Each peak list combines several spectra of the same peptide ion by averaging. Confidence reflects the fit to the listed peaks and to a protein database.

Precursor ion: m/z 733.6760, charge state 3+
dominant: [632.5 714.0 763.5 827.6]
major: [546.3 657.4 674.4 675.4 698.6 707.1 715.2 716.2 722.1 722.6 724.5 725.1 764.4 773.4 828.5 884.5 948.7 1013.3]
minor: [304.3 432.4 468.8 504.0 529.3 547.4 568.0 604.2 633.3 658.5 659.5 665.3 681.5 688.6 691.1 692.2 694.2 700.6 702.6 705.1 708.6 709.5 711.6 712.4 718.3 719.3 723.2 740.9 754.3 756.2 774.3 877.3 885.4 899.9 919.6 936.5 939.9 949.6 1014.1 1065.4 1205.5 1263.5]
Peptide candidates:
1) IHDHLLM(ox)EEEYVQNQER - firm, 99%
PTMs: oxidation on M7; Backbone bonds with an ion: 8 of 16
Peak identities: y2 at 304.3, y3 at 432.4, y7++ at 468.8, y4-NH3 at 529.3, y4 at 546.3, y4 isotope at 547.4, b9++ at 568.0, b10++ at 632.5, y5-NH3 at 657.4, y5 at 674.4, y5 isotope at 675.4, b11++ at 714.0, b12-H2O++ at 754.3, b12++ at 763.5, y6 at 773.4, y6 isotope at 774.3, b13++ at 827.6, b14++ at 884.5, y7 at 936.5, b15++ at 948.7, b16++ at 1013.3, y8 at 1065.4, b10 at 1263.5

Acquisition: Organism of origin: Schizosaccharomyces pombe. Fragmentation = CID. Fragment m/z values are accurate only to about 0.5.